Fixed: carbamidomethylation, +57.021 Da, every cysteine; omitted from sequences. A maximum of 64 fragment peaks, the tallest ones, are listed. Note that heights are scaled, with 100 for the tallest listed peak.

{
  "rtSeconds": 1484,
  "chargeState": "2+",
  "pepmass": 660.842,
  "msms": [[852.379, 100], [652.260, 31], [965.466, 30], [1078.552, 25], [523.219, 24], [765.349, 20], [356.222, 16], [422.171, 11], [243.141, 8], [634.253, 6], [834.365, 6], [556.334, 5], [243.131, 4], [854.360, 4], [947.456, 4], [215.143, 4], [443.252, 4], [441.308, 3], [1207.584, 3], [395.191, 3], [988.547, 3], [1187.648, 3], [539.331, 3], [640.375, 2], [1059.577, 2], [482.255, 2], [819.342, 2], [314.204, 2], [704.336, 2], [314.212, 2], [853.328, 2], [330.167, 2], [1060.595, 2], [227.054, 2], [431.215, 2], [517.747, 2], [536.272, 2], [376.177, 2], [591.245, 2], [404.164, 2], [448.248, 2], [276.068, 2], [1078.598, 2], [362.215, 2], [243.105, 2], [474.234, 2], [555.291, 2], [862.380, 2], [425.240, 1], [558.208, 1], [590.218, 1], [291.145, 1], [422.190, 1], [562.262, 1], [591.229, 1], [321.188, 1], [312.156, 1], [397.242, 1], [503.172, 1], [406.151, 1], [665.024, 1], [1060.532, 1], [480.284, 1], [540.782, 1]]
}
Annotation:
| m/z | ion |
|---|---|
| 422.171 | y(3) |
| 523.219 | y(4) |
| 652.260 | y(5) |
| 765.349 | y(6) |
| 852.379 | y(7) |
| 965.466 | y(8) |
| 1078.552 | y(9) |
| 1207.584 | y(10) |
| 243.131 | b(2) |
| 356.222 | b(3) |
| 556.334 | b(5) |
| 404.164 | y(3)-H2O |
| 634.253 | y(5)-H2O |
| 834.365 | y(7)-H2O |
| 947.456 | y(8)-H2O |
| 474.234 | y(8)-H2O^2 |
| 1060.532 | y(9)-H2O |
| 312.156 | SLE-H2O internal |
| 330.167 | SLE internal |
| 431.215 | SLET internal |
| 443.252 | ELIS internal |
Proposed peptide: LELISLETCDK
Match confidence: secure, 99%
Modified residues: only the fixed ones
Elemental formula: C56H97N13O21S
Cleavages seen: 8 of 10
Species: Plasmodium berghei
Order taken from the database: C9-K11

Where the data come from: The sample was digested using trypsin. Mass spectrometer: timsTOF Pro.